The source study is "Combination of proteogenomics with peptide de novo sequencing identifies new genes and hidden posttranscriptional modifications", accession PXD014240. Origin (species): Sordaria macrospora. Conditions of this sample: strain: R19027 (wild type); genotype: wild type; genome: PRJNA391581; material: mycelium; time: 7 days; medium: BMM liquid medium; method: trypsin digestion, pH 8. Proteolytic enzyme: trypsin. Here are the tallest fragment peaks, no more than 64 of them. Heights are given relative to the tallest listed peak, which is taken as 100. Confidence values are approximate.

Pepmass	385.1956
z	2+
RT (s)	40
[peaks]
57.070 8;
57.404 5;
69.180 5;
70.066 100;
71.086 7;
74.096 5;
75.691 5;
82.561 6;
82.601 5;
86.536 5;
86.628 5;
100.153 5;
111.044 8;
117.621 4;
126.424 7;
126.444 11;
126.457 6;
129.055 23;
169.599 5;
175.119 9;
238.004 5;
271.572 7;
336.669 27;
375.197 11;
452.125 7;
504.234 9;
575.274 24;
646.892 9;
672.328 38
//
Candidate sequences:
1. PPAEAER 99%
Modified residues: none | Precursor mass error: +0.0 ppm | Explained intensity: 59% | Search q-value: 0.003 | Termini: one end was not made by the enzyme | Order not shown by the fragments: A5-E6
Labelled peaks:
imm. P	70.07
y1	175.12
y6^2	336.67
y3	375.20
y4	504.23
y5	575.27
y6	672.33